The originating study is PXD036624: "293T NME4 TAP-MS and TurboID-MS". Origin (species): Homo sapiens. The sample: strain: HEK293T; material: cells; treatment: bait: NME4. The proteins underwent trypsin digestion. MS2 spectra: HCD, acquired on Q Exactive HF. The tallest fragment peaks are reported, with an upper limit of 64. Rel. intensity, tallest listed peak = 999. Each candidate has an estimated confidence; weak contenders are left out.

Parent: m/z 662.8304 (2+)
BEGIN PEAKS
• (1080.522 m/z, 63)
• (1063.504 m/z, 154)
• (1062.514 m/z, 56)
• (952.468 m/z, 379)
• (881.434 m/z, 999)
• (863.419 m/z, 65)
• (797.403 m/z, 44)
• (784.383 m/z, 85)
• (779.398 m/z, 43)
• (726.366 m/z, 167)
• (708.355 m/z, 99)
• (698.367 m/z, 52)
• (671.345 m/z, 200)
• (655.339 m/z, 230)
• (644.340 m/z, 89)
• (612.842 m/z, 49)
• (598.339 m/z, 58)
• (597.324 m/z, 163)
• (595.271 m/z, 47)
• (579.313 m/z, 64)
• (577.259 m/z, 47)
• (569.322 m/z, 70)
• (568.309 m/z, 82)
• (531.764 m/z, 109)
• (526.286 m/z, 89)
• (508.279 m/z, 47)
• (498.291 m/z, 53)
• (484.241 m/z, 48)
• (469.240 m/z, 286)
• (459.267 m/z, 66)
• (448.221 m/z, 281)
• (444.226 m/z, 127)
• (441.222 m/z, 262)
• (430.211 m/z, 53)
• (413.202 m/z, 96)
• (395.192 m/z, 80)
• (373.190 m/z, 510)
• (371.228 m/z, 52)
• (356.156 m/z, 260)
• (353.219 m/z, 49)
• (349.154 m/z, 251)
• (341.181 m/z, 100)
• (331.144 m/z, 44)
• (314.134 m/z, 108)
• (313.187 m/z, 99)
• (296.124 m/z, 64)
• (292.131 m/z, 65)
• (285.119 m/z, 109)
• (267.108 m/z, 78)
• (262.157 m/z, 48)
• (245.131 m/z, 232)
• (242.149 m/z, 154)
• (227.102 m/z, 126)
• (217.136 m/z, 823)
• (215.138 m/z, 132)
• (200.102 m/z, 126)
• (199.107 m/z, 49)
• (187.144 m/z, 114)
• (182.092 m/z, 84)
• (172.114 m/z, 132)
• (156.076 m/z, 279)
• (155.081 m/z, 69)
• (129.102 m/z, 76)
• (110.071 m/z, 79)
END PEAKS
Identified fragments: imm H = 110.071, y1 = 156.076, int(PE-CO) = 199.107, int(QA) = 200.102, a2 = 217.136, int(PE) = 227.102, int(LQ) = 242.149, b2 = 245.131, y2-H2O = 267.108, y2 = 285.119, int(PES-H2O) = 296.124, int(LQA) = 313.187, int(PES) = 314.134, y3 = 356.156, int(SVLA) = 371.228, b3 = 373.190, int(PESV) = 413.202, y8²⁺ = 441.222, b4 = 444.226, y4 = 469.240, int(PESVL) = 526.286, y10-H2O²⁺ = 531.764, y5 = 568.309, int(PESVLA) = 597.324, y6 = 655.339, y7 = 784.383, y8-H2O = 863.419, y8 = 881.434, y9 = 952.468, y10-H2O = 1062.514, y10-NH3 = 1063.504, y10 = 1080.522
Plausible peptides:
1. MLQAPESVLAEH - 0.99
Mods: none | Bond coverage: 10 of 11 | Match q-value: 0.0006 | Measured neutral mass: 1323.646 Da | Termini: one end was not made by the enzyme | Order taken from the database: M1-L2